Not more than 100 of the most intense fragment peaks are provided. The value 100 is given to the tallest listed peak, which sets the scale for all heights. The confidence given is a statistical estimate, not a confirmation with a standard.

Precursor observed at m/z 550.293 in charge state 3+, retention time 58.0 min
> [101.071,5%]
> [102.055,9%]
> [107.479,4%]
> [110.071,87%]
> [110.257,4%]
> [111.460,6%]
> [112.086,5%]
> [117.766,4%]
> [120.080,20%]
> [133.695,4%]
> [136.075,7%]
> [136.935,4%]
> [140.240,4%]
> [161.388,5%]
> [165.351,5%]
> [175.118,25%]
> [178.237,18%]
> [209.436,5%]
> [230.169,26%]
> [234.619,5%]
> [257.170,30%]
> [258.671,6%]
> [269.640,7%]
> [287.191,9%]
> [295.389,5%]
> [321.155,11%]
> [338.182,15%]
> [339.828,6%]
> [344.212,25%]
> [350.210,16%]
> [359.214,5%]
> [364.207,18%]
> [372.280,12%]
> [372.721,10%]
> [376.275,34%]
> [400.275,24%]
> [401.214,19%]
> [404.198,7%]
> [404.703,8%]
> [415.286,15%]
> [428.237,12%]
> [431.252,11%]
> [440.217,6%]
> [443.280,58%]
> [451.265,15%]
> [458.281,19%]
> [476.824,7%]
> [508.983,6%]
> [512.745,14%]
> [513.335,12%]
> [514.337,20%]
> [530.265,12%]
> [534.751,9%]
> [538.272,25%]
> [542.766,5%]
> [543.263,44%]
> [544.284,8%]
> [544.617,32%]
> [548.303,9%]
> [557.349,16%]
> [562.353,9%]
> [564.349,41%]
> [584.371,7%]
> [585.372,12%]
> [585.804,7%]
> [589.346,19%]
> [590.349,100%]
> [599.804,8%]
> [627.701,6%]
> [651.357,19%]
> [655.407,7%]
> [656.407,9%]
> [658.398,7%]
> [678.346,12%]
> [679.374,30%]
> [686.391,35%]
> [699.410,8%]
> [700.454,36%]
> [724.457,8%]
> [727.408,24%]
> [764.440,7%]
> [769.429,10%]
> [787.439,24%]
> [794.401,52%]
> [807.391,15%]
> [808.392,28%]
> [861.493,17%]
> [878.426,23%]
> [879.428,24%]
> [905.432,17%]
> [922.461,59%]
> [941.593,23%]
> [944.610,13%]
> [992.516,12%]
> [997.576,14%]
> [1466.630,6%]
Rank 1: [TMT6plex]-NVFHQDDIIYR
Certainty: 0.99
Alternative assignments: none in contention
PTMs: a TMT 6/10/11-plex tag on the N-terminus | Monoisotopic mass: 1647.8572 Da | Intensity explained: 49% | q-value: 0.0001 | Protein: Cytochrome P450 family 4 subfamily A member 11 (CYP4A11, A0ABI7ZPL5) | Organism: Felis catus | Measured neutral mass: 1647.857 Da | Stretches of unproven order: none
Assigned peaks:
101.071 → Q immonium
110.071 → H immonium
112.086 → R-NH3 immonium
120.080 → F immonium
136.075 → Y immonium
175.118 → y1
230.169 → whole tag
321.155 → y2-NH3
338.182 → y2
344.212 → b1
364.207 → b4^2
415.286 → a2
428.237 → b5^2
443.280 → b2
451.265 → y3
530.265 → y8^2
534.751 → b7-NH3^2
543.263 → b7^2
544.284 → p-H2O^3
544.617 → p-NH3^3
562.353 → a3
564.349 → y4
590.349 → b3
599.804 → b8^2
679.374 → y5
699.410 → a4
727.408 → b4
794.401 → y6
905.432 → y7-NH3
922.461 → y7

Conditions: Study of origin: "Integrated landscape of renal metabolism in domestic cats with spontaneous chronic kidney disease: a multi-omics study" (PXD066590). The sample analysed here came from Felis catus. Proteolytic enzyme: trypsin. Instrument used: Orbitrap Fusion Lumos.